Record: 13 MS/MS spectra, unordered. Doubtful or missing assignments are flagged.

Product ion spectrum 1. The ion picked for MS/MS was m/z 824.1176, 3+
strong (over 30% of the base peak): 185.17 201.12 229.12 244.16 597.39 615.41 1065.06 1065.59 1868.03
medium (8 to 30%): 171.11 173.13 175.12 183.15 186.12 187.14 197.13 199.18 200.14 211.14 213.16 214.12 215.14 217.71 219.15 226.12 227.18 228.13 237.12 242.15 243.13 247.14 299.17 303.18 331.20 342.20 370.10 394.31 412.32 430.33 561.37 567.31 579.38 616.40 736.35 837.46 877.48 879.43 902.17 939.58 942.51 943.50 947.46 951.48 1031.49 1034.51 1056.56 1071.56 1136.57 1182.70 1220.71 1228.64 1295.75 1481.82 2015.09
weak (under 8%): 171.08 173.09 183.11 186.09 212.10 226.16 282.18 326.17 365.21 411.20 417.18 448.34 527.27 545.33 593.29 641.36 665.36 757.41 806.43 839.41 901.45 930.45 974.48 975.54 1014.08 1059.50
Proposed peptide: DLINFC(cam)VQNAIKDPLLATISPK
Confidence in the match: good, 90%
Also possible: -
Monoisotopic mass: 2469.3301 Da; Cleavages seen: 9 of 21; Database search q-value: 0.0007; Protein: Guanine nucleotide-binding protein subunit gamma (si:ch211-286b5.5, R4GE45)
Fragment matches: [(244.16, "y2 +PK"), (331.20, "y3 +S"), (545.33, "y5 +TI"), (939.58, "y9"), (1182.70, "y11 +KD"), (1868.03, "y17"), (2015.09, "y18 +F"), (1065.06, "y19++ +N"), (229.12, "b2 +DL"), (342.20, "b3 +I"), (226.16, "y2-H2O"), (1056.56, "y19-NH3++"), (201.12, "a2"), (299.17, "int. NAI"), (326.17, "int. DPL")]

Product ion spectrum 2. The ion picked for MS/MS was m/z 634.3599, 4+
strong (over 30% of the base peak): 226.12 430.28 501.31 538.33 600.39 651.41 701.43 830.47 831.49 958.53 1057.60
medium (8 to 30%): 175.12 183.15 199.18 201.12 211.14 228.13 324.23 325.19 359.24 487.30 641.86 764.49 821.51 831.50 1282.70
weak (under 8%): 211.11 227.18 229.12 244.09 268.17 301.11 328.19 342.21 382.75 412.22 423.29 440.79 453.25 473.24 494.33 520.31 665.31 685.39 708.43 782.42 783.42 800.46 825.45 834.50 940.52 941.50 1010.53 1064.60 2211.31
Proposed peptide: GLPLLVDLLGSSSPQVQETVAAALR
Confidence in the match: firm, 99%
Also possible: -
Monoisotopic mass: 2533.4116 Da; Cleavages seen: 14 of 24; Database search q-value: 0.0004; Protein: Plakophilin 1b (pkp1b, E7FBR0)
Fragment matches: [(175.12, "y1 +R"), (359.24, "y3 +AL"), (430.28, "y4 +A"), (501.31, "y5 +A"), (600.39, "y6 +V"), (701.43, "y7 +T"), (830.47, "y8 +E"), (958.53, "y9 +Q"), (1057.60, "y10 +V"), (1282.70, "y12 +PQ"), (641.86, "y12++"), (268.17, "b3 +GLP"), (494.33, "b5 +LL"), (708.43, "b7 +VD"), (821.51, "b8 +L"), (940.52, "y9-H2O"), (941.50, "y9-NH3"), (183.15, "int. LP-CO"), (199.18, "int. LL-CO"), (201.12, "int. TV"), (211.14, "int. LP"), (226.12, "int. PQ"), (227.18, "int. LL"), (228.13, "int. QV"), (229.12, "int. DL"), (324.23, "int. LPL"), (325.19, "int. PQV"), (328.19, "int. LVD"), (412.22, "int. SPQV"), (538.33, "int. PLLVD"), (651.41, "int. PLLVDL")]

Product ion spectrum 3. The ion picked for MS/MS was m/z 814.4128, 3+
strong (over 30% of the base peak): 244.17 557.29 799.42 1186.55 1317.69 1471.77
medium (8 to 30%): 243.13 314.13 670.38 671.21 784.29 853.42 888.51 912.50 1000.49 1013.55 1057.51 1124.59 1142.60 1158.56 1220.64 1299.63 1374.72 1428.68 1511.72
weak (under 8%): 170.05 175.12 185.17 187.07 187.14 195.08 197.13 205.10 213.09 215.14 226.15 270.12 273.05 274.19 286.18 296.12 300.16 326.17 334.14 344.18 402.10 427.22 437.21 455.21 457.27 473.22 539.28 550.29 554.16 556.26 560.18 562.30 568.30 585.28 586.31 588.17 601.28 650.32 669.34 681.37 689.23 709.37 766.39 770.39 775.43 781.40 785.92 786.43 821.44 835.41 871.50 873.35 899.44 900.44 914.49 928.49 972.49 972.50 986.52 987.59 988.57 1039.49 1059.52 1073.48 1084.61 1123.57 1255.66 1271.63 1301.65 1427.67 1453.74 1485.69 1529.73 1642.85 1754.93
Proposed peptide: IREYFGSFGEIETIELPTDPK
Confidence in the match: firm, 99%
Also possible: -
Monoisotopic mass: 2440.2162 Da; Cleavages seen: 14 of 20; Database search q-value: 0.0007; Protein: Heterogeneous nuclear ribonucleoprotein A/B (hnrnpabb, Q6NYA1)
Fragment matches: [(244.17, "y2 +PK"), (557.29, "y5 +PTD"), (670.38, "y6 +L"), (799.42, "y7 +E"), (912.50, "y8 +I"), (1013.55, "y9 +T"), (1142.60, "y10 +E"), (562.30, "b4"), (709.37, "b5 +F"), (766.39, "b6 +G"), (853.42, "b7 +S"), (427.22, "b7++"), (1000.49, "b8 +F"), (1057.51, "b9 +G"), (1186.55, "b10 +E"), (1299.63, "b11 +I"), (650.32, "b11++"), (1428.68, "b12 +E"), (1529.73, "b13 +T"), (226.15, "y2-H2O"), (539.28, "y5-H2O"), (781.40, "y7-H2O"), (1124.59, "y10-H2O"), (835.41, "b7-H2O"), (1039.49, "b9-H2O"), (1511.72, "b13-H2O"), (681.37, "a5"), (972.50, "a8"), (1158.56, "a10"), (187.07, "int. GE"), (187.14, "int. TI-CO"), (197.13, "int. TI-H2O"), (205.10, "int. FG"), (213.09, "int. DP"), (215.14, "int. TI"), (243.13, "int. EI"), (296.12, "int. PTD-H2O"), (300.16, "int. GEI"), (314.13, "int. PTD"), (326.17, "int. IET-H2O"), (334.14, "int. FGE"), (344.18, "int. IET"), (457.27, "int. IETI"), (473.22, "int. EIET")]

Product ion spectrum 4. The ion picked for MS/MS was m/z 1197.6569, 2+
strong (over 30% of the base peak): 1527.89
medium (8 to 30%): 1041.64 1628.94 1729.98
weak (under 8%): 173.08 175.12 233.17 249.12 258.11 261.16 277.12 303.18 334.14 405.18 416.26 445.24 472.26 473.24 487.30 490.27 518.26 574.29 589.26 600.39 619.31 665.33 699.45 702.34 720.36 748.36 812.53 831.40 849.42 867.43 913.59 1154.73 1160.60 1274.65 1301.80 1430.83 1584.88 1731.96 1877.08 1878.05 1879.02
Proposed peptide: FLAGEFTTPEFIQTLVIALQR
Confidence in the match: firm, 99%
Also possible: -
Monoisotopic mass: 2393.2995 Da; Cleavages seen: 17 of 20; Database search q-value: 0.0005; Protein: Vitellogenin 4 precursor (vtg4, A0A8M1NAN4)
Fragment matches: [(175.12, "y1 +R"), (303.18, "y2 +Q"), (416.26, "y3 +L"), (487.30, "y4 +A"), (600.39, "y5 +I"), (699.45, "y6 +V"), (812.53, "y7 +L"), (913.59, "y8 +T"), (1041.64, "y9 +Q"), (1154.73, "y10 +I"), (1301.80, "y11 +F"), (1430.83, "y12 +E"), (1527.89, "y13 +P"), (1628.94, "y14 +T"), (1729.98, "y15 +T"), (1877.08, "y16 +F"), (261.16, "b2 +FL"), (518.26, "b5 +AGE"), (665.33, "b6 +F"), (867.43, "b8 +TT"), (748.36, "b7-H2O"), (849.42, "b8-H2O"), (233.17, "a2"), (490.27, "a5"), (249.12, "int. FT"), (258.11, "int. AGE"), (277.12, "int. EF"), (334.14, "int. GEF"), (405.18, "int. AGEF")]

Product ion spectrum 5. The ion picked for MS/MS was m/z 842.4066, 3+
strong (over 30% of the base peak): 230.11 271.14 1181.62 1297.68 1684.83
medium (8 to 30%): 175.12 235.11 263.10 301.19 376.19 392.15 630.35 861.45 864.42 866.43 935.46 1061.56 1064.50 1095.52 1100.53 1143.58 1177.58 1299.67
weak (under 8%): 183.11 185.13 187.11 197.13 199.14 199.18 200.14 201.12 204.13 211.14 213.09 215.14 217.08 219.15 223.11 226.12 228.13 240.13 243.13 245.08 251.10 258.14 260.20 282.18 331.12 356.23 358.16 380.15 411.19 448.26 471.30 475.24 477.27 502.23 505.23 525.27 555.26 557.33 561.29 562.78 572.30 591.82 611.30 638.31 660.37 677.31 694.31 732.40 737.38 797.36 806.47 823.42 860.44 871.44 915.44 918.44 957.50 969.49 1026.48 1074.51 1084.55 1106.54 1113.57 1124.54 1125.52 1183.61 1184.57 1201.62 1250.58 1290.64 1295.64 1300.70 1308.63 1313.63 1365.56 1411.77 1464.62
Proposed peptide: DFLVSQDRC(cam)EDVTVEGQVFPGK
Confidence in the match: good, 90%
Also possible: -
Monoisotopic mass: 2524.1904 Da; Cleavages seen: 10 of 21; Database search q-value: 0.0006; Protein: LRP chaperone MESD (mesd, A1L243)
Fragment matches: [(204.13, "y2 +GK"), (301.19, "y3 +P"), (448.26, "y4 +F"), (732.40, "y7 +GQV"), (861.45, "y8 +E"), (1061.56, "y10 +TV"), (918.44, "y16++"), (263.10, "b2 +DF"), (376.19, "b3 +L"), (1365.56, "b11"), (1464.62, "b12 +V"), (187.11, "y2-NH3"), (572.30, "y11-NH3++"), (235.11, "a2")]

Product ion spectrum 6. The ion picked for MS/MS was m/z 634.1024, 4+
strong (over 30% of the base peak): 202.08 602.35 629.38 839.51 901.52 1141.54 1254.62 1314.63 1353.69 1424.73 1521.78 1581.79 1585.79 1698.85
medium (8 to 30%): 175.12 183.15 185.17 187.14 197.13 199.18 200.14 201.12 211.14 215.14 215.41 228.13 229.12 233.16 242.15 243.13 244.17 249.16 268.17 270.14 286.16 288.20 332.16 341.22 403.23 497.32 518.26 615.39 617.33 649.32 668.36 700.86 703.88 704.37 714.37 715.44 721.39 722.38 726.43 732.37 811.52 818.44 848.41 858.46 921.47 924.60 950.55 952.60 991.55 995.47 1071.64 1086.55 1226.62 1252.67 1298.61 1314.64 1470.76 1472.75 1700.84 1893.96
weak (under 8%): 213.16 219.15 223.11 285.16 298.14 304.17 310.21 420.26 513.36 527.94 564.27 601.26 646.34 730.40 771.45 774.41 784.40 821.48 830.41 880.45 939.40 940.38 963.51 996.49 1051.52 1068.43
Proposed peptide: YRIPVPILPGLPMNNHGNYLVR
Confidence in the match: good, 90%
Also possible: -
Monoisotopic mass: 2532.3788 Da; Cleavages seen: 10 of 21; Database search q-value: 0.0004; Protein: Electron transfer flavoprotein-ubiquinone oxidoreductase (etfdh, Q66I16)
Fragment matches: [(175.12, "y1 +R"), (721.39, "y6"), (858.46, "y7 +H"), (1086.55, "y9 +NN"), (1314.63, "y11 +PM"), (714.37, "y12++ +L"), (1581.79, "y14 +PG"), (527.94, "y14+++"), (629.38, "b5"), (726.43, "b6 +P"), (839.51, "b7 +I"), (420.26, "b7++"), (952.60, "b8 +L"), (704.37, "y6-NH3"), (649.32, "y11-NH3++"), (811.52, "a7"), (924.60, "a8"), (268.17, "int. LPG"), (310.21, "int. IPV")]

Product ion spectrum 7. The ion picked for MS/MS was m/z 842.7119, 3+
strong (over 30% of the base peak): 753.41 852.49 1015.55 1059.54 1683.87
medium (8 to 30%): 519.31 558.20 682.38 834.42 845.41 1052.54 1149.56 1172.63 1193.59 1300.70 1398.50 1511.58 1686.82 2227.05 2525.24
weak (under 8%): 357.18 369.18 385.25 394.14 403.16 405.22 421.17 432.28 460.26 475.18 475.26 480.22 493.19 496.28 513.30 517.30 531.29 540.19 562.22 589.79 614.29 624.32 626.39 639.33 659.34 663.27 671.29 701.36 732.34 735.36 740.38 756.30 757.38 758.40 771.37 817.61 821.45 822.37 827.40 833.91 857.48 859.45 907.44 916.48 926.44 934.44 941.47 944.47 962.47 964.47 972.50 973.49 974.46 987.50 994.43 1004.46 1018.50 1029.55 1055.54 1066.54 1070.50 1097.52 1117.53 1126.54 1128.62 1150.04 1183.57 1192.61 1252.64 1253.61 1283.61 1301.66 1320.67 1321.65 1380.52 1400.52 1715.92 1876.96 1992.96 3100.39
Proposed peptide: EEFSSTC(cam)PSDEEIYVAYSSVVK
Confidence in the match: good, 90%
Also possible: -
Monoisotopic mass: 2525.1156 Da; Cleavages seen: 8 of 21; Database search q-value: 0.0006; Protein: Chloride intracellular channel protein (clic1, Q6NYF2)
Fragment matches: [(432.28, "y4"), (519.31, "y5 +S"), (682.38, "y6 +Y"), (753.41, "y7 +A"), (852.49, "y8 +V"), (1015.55, "y9 +Y"), (1128.62, "y10 +I"), (493.19, "b4"), (1398.50, "b12"), (1511.58, "b13 +I"), (834.42, "y15-H2O++"), (475.18, "b4-H2O"), (562.22, "b5-H2O"), (663.27, "b6-H2O"), (558.20, "int. PSDEE"), (671.29, "int. PSDEEI")]

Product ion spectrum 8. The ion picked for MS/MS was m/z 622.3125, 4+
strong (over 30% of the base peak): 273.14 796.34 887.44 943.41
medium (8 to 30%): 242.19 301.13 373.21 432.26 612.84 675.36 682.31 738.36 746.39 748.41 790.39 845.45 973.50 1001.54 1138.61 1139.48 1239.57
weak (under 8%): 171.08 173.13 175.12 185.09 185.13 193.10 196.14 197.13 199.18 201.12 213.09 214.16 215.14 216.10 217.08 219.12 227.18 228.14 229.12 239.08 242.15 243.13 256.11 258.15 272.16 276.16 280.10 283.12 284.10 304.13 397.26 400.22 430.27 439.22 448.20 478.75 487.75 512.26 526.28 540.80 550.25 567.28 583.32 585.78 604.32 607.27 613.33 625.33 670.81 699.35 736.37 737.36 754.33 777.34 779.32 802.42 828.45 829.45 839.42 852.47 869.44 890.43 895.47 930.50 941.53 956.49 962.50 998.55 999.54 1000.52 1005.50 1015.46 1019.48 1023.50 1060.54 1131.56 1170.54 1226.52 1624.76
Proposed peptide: LKPASGRPLC(cam)PSM(ox)STPDGWGVTR
Confidence in the match: good, 90%
Also possible: -
Monoisotopic mass: 2485.2206 Da; Cleavages seen: 7 of 22; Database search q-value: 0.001; Protein: Betaine--homocysteine S-methyltransferase 1 (bhmt, Q32LQ4)
Fragment matches: [(175.12, "y1 +R"), (432.26, "y4 +GVT"), (675.36, "y6 +GW"), (790.39, "y7 +D"), (887.44, "y8 +P"), (242.19, "b2 +LK"), (540.80, "b10++"), (869.44, "y8-H2O"), (197.13, "b4-NH3++"), (1019.48, "b19-NH3++"), (216.10, "int. ASG"), (258.15, "int. GVT"), (301.13, "int. GWG")]

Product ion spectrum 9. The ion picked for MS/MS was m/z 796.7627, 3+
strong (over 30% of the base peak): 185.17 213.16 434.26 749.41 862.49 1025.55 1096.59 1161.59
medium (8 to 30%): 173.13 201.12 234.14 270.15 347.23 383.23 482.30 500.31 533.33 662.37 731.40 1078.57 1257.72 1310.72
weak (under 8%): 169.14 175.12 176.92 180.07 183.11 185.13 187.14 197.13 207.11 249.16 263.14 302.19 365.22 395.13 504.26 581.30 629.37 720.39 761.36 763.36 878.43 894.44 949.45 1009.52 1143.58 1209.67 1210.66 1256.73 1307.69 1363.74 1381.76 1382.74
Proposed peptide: IVSTVFSC(cam)LATIAYLSEVSLSK
Confidence in the match: firm, 99%
Also possible: -
Monoisotopic mass: 2387.2658 Da; Cleavages seen: 15 of 21; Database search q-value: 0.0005; Protein: Myeloid-associated differentiation marker homolog (myadmb, X1WCE8)
Fragment matches: [(234.14, "y2 +SK"), (347.23, "y3 +L"), (434.26, "y4 +S"), (533.33, "y5 +V"), (662.37, "y6 +E"), (749.41, "y7 +S"), (862.49, "y8 +L"), (1025.55, "y9 +Y"), (1096.59, "y10 +A"), (1209.67, "y11 +I"), (1310.72, "y12 +T"), (1381.76, "y13 +A"), (213.16, "b2 +IV"), (500.31, "b5 +STV"), (894.44, "b8 +FSC(cam)"), (1078.57, "b10 +LA"), (1363.74, "b13 +TIA"), (731.40, "y7-H2O"), (383.23, "b4-H2O"), (482.30, "b5-H2O"), (629.37, "b6-H2O"), (1161.59, "b11-H2O"), (185.17, "a2"), (173.13, "int. TV-CO"), (183.11, "int. TV-H2O"), (185.13, "int. LA"), (201.12, "int. TV")]

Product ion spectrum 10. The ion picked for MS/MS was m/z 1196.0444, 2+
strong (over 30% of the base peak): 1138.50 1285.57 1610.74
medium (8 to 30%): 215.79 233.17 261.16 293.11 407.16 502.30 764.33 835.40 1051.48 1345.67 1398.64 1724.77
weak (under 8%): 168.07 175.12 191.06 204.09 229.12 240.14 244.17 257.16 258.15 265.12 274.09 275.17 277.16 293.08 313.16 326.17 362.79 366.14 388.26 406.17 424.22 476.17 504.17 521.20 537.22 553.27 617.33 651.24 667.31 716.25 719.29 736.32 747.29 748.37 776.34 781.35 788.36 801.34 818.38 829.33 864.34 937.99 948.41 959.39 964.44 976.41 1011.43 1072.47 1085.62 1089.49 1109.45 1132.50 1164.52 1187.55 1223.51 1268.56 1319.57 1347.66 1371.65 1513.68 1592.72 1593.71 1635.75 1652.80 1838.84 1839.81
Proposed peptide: FIYENNPDLFSSESMDNLQK
Confidence in the match: firm, 99%
Also possible: -
Monoisotopic mass: 2390.0736 Da; Cleavages seen: 17 of 19; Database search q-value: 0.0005; Protein: Myozenin-1a (myoz1a, Q6P0T8)
Fragment matches: [(275.17, "y2 +QK"), (388.26, "y3 +L"), (502.30, "y4 +N"), (617.33, "y5 +D"), (748.37, "y6 +M"), (835.40, "y7 +S"), (964.44, "y8 +E"), (1051.48, "y9 +S"), (1138.50, "y10 +S"), (1285.57, "y11 +F"), (1398.64, "y12 +L"), (1513.68, "y13 +D"), (1610.74, "y14 +P"), (1724.77, "y15 +N"), (1838.84, "y16 +N"), (261.16, "b2 +FI"), (424.22, "b3 +Y"), (553.27, "b4 +E"), (667.31, "b5 +N"), (781.35, "b6 +N"), (257.16, "y2-H2O"), (258.15, "y2-NH3"), (1268.56, "y11-NH3"), (1592.72, "y14-H2O"), (1593.71, "y14-NH3"), (764.33, "b6-NH3"), (976.41, "b8-NH3"), (1089.49, "b9-NH3"), (233.17, "a2"), (1187.55, "precursor-NH3++"), (229.12, "int. DL"), (265.12, "int. YE-CO"), (293.11, "int. YE"), (326.17, "int. PDL"), (407.16, "int. YEN"), (521.20, "int. YENN")]

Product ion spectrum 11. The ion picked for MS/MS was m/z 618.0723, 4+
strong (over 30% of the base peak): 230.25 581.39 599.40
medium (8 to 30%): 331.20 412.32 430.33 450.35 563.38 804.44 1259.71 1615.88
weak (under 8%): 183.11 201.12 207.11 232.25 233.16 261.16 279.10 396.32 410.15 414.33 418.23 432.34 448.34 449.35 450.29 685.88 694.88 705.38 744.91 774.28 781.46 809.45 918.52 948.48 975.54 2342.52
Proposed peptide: FSLDDYLGAVELDLHHLISPSK
Confidence in the match: good, 90%
Also possible: -
Monoisotopic mass: 2468.2587 Da; Cleavages seen: 7 of 21; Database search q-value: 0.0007; Protein: Myoferlin isoform X1 (myof, A0AB32U070)
Fragment matches: [(331.20, "y3 +PSK"), (418.23, "y4 +S"), (781.46, "y7 +HLI"), (261.16, "y7+++"), (918.52, "y8 +H"), (1259.71, "y11 +LDL"), (694.88, "y12++ +E"), (1615.88, "y15 +GAV"), (685.88, "y12-H2O++"), (207.11, "a2")]

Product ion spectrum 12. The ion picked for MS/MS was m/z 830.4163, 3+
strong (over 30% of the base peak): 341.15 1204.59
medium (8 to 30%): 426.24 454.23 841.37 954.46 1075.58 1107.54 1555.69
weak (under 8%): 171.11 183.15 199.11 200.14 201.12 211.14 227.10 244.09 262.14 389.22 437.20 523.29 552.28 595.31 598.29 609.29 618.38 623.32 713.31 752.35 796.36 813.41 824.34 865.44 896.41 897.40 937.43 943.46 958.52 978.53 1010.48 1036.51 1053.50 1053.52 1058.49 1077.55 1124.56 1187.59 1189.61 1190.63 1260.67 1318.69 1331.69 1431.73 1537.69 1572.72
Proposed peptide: no reliable match

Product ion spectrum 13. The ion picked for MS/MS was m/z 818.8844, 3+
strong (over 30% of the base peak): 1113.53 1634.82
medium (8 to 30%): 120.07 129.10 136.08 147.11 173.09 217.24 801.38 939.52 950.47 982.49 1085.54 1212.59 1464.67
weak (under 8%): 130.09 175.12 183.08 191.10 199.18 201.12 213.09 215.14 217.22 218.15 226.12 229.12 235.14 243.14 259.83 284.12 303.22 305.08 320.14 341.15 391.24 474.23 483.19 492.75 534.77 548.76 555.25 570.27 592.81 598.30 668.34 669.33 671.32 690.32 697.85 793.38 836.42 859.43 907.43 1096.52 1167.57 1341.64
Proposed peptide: unidentified

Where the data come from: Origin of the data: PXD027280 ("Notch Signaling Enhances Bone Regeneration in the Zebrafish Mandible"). The sample is from Danio rerio. The study asks how Notch signaling affects bone regeneration after mandibular injury in zebrafish, using pharmacological Notch inhibition and conditional transgenic Notch stimulation. Proteomics of the regenerating mandible tissue was used to examine how Notch shapes the metabolic landscape of the callus. Enzyme used for proteolysis: trypsin. Data were collected on Q Exactive HF. Fragment m/z values are singly charged equivalents where a charge could be assigned, and as recorded otherwise.